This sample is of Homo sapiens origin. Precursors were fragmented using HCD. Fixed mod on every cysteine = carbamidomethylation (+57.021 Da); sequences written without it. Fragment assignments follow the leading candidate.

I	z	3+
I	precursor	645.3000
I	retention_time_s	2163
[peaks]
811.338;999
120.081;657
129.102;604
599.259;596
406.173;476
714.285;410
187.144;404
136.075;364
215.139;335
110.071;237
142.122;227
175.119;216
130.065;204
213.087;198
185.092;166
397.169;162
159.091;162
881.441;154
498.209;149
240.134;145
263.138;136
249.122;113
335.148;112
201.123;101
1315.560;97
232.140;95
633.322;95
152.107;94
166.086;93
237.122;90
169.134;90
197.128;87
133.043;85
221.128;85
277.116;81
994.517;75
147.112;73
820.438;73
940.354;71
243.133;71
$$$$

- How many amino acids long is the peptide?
  15 residues.

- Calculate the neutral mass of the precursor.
  By the relation M = (m/z − 1.00728) × 3, M is 1932.878 Da.

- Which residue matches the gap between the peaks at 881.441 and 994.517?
  The spacing comes out at 113.076. That corresponds to leucine or isoleucine (L/I), residue mass 113.084.

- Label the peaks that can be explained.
  - 811.338: y6
- 120.081: F immonium
- 599.259: y4
- 406.173: y6++
- 714.285: y5
- 187.144: a2
- 136.075: Y immonium
- 215.139: b2
- 175.119: y1
- 213.087: internal PD
- 185.092: internal PD-CO
- 397.169: y6-H2O++
- 881.441: b7
- 498.209: y3
- 249.122: internal TF
- 335.148: y2
- 1315.560: y10
- 197.128: b2-H2O
- 133.043: C(cam) immonium
- 221.128: internal TF-CO
- 277.116: internal FE
- 994.517: b8
- 243.133: internal LE

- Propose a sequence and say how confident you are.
  LTFEKFDLEPDTYCR, 0.90

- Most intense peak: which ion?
  m/z 811.338: y6, the last 6 residues (PDTYCR), charge 1+.

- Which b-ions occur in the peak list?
  b2, b7 and b8.

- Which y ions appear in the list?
  y1, y2, y3, y4, y5, y6 and y10.

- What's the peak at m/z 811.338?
  Peak at m/z 811.338, assigned y6: the last 6 residues (PDTYCR), charge 1+.